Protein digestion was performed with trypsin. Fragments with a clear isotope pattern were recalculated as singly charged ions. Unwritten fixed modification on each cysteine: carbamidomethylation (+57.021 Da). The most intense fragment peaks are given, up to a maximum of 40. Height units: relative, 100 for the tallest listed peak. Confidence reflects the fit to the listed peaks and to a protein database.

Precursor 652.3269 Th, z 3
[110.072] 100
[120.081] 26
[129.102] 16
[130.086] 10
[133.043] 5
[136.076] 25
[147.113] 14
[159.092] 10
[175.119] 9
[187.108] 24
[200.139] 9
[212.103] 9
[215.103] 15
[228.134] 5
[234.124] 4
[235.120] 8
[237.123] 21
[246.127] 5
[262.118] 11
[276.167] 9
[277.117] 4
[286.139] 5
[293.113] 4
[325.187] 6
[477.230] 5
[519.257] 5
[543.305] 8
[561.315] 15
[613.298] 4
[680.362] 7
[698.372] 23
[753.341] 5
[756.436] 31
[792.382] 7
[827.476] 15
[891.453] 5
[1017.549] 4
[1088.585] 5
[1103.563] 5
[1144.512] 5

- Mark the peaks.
  147.113: y1
477.230: y4
753.341: y6
1144.512: y9
235.120: b2
561.315: b5
698.372: b6
1103.563: b9
129.102: y1-18
130.086: y1-17
543.305: b5-18
680.362: b6-18
200.139: NI-28 internal
212.103: PN internal
228.134: NI internal
277.117: FE internal
293.113: YE internal
325.187: PNI internal
110.072: immonium H
120.081: immonium F
136.076: immonium Y

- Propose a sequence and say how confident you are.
  HPNIVHIYEVFENSEK
Match confidence: 0.99

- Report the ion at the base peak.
  The peak at m/z 110.072 is immonium H: the immonium ion of histidine.

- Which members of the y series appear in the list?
  y1, y4, y6 and y9.

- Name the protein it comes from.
  SFRICE_007438 (SFRICE_007438, A0A2H1VQ17, Spodoptera frugiperda), residues 92 to 107; the same sequence is also encoded elsewhere (other genes: 2).